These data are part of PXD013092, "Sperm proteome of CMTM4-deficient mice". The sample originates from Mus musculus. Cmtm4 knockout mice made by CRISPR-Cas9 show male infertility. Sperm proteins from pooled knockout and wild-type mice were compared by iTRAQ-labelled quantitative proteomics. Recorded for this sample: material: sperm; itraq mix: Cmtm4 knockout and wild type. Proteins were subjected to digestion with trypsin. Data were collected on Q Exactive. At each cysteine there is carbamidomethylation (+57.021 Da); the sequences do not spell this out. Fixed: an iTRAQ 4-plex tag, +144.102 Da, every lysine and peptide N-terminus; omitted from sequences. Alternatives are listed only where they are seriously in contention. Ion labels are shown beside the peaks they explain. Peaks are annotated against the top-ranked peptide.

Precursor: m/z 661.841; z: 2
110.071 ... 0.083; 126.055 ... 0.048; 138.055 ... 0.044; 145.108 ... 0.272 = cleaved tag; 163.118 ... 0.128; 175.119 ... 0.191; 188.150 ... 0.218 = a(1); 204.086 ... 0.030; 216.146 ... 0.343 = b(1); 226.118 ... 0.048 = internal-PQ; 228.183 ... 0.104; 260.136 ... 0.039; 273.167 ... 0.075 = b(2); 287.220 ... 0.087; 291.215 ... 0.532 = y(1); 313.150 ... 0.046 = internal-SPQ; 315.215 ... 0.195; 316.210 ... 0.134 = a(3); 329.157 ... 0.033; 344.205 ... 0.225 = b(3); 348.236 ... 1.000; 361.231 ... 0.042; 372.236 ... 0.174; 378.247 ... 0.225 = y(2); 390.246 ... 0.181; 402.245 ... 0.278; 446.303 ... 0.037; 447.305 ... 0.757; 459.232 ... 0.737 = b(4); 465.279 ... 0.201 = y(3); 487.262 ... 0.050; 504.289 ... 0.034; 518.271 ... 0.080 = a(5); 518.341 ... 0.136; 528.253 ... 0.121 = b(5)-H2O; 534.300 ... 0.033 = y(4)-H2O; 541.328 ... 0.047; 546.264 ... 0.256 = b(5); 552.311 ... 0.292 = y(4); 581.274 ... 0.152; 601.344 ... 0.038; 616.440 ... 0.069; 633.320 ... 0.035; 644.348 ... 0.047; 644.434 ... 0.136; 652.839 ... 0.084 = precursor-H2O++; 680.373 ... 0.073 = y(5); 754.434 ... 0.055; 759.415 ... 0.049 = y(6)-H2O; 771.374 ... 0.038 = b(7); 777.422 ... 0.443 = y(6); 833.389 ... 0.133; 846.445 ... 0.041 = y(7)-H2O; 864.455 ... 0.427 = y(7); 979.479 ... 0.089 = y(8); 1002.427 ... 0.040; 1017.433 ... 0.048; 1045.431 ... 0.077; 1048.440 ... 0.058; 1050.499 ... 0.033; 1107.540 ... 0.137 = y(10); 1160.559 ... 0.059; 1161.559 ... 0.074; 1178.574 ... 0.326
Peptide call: AGADSPQSSSK
P(correct): 99%
Modified residues: only the fixed ones
Calculated mass: 1321.6717 Da
Cleavages seen: 10 of 10
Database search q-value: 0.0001
Neutral mass: 1321.667 Da
Residues the ladder does not order: none